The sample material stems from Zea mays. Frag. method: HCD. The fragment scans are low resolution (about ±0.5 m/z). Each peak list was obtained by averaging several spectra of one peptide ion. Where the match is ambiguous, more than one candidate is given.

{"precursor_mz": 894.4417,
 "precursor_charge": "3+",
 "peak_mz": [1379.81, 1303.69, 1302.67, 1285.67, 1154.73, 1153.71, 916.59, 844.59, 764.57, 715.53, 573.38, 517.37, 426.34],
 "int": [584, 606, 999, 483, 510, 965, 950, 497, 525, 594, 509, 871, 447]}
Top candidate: TGNNPGVHPQWNPEYFGAVVVVN[Deamidated]GK
Confidence in the match: low
Ions assigned:
ion	m/z
y5	517.37
y7	715.53
y11	1153.71
y11 M+1	1154.73
b12	1302.67
b12 M+1	1303.69
y13	1379.81